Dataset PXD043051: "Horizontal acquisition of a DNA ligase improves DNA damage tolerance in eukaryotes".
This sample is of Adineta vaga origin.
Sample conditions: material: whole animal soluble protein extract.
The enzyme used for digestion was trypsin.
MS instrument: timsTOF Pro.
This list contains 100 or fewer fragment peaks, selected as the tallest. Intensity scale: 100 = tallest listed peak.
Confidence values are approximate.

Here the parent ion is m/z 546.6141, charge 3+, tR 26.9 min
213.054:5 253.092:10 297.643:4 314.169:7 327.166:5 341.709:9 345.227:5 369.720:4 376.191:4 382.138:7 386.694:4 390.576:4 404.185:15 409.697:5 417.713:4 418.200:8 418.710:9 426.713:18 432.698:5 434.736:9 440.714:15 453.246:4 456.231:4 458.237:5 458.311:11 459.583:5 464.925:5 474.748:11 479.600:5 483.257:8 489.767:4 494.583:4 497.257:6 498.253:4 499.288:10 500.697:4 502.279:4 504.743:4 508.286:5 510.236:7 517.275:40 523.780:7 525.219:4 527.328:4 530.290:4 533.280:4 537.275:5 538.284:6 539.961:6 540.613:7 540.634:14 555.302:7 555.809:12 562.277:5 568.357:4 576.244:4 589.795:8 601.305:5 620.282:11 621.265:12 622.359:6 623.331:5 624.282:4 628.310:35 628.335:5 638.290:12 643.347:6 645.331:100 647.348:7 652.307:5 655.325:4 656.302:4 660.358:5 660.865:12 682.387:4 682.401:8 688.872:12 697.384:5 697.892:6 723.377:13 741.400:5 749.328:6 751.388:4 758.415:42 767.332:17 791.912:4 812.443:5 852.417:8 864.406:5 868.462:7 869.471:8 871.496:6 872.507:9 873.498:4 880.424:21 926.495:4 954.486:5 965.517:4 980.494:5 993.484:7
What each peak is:
- y3+ +NDR, 404.185
- y4+ +L, 517.275
- y5+ +Q, 645.331
- y6+ +I, 758.415
- y7+ +L, 871.496
- b2+ +DH, 253.092
- b3+ +E, 382.138
- b4+ +K, 510.236
- b5+ +Q, 638.290
- b6+ +E, 767.332
- b7+ +L, 880.424
- b7++, 440.714
- b8+ +I, 993.484
- b8++, 497.257
- y5-NH3+, 628.310
- y5-H2O++, 314.169
- y6-NH3+, 741.400
- y9-H2O++, 555.809
- b5-H2O+, 620.282
- b5-NH3+, 621.265
- b6-H2O+, 749.328
- a7+, 852.417
- parent-H2O+++, 540.613
- int(KQEL), 499.288
Ranked matches:
* DHEKQELIQLNDR | 99%
Molecular formula: C68H112N22O25 | Theoretical neutral mass: 1636.8169 Da | Share of listed intensity explained: 48% | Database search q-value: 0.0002 | Measured neutral mass: 1636.820 Da